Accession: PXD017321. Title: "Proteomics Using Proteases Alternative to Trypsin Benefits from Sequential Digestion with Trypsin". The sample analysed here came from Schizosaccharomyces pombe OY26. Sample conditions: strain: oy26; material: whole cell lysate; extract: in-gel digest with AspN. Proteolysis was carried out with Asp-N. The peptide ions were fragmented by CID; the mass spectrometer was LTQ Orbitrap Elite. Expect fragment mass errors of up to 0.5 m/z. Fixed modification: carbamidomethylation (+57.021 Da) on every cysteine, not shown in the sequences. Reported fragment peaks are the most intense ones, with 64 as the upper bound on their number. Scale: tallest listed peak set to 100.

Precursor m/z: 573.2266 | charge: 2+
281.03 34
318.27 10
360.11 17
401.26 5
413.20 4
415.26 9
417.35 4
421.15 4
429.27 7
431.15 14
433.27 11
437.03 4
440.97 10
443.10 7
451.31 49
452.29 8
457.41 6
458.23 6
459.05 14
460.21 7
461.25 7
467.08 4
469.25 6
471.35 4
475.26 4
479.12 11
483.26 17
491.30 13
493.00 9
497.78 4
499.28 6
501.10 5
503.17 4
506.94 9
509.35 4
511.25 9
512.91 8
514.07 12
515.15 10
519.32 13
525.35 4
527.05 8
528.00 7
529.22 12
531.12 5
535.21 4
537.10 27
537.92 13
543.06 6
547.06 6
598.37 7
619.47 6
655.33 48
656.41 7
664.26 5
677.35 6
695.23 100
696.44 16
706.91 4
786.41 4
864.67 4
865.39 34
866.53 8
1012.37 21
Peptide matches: {"DEDMGFGLFD": "99%"}
Formula: C50H68N10O19S | Precursor mass error: +0.3 ppm | Explained intensity: 48% | Backbone bonds with an ion: 6 of 9 | Order not fixed by the main ion series: D1-D3, G7-L8
Annotation: 281.03: y2 +FD | 451.31: y4 +GL | 598.37: y5 +F | 655.33: y6 +G | 786.41: y7 +M | 360.11: b3 +DED | 491.30: b4 +M | 695.23: b6 +GF | 865.39: b8 +GL | 1012.37: b9 +F | 433.27: y4-H2O | 452.29: y4 iso1 | 656.41: y6 iso1 | 866.53: b8 iso1